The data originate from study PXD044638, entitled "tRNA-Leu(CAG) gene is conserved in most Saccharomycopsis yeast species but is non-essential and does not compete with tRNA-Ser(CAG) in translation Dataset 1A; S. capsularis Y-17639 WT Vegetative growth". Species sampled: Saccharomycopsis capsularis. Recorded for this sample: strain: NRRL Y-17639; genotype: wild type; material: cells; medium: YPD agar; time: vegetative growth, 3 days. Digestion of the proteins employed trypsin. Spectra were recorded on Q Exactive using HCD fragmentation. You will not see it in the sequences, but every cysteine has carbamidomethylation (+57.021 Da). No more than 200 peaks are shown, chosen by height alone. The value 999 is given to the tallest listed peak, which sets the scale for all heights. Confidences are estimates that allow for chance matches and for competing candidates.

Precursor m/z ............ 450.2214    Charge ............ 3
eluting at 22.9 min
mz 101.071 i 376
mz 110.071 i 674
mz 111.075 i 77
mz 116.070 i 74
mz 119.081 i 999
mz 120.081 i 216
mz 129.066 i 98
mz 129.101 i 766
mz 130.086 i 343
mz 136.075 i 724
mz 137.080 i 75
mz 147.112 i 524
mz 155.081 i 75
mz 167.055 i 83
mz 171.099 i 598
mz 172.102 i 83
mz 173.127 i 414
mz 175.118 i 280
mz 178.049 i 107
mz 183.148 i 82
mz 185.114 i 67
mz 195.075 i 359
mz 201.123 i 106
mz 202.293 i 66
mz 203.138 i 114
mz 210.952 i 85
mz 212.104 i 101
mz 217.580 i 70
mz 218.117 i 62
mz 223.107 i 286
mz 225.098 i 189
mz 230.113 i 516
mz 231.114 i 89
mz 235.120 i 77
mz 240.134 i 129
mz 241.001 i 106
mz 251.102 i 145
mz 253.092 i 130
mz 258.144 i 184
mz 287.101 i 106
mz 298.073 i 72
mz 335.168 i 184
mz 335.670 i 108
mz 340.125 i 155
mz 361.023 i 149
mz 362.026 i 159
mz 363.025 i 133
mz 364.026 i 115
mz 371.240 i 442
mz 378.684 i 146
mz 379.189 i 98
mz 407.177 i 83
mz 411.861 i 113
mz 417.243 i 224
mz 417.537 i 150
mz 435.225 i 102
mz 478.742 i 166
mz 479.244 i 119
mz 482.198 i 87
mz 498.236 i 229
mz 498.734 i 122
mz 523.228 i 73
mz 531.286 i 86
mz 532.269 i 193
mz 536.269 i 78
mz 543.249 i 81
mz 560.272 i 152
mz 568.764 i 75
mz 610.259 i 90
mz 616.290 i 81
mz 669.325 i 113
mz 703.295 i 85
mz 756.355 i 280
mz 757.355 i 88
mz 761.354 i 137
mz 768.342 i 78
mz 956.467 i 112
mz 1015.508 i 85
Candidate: TQYSLSHDAAQK - 0.99
Modified residues: none
Molecular formula: C57H89N17O21
Backbone bonds with an ion: 8 of 11
From protein: Methenyltetrahydrofolate cyclohydrolase (DASC09_014710, A0AAV5QHI4)
Residues whose order the peaks leave open: T1-Q2, A9-Q11
Interpreted peaks:
101.071	imm. Q
110.071	imm. H
111.075	imm. H iso1
129.101	y1-H2O
130.086	y1-NH3
136.075	imm. Y
137.080	imm. Y iso1
147.112	y1
212.104	b2-H2O
230.113	b2
231.114	b2 iso1
258.144	y2-NH3
335.168	y6^2
335.670	y6^2 iso1
340.125	int SHD
378.684	y7^2
379.189	y7^2 iso1
417.243	y4
435.225	y8^2
478.742	y9^2
479.244	y9^2 iso1
532.269	y5
560.272	y10^2
669.325	y6
756.355	y7
757.355	y7 iso1
956.467	y9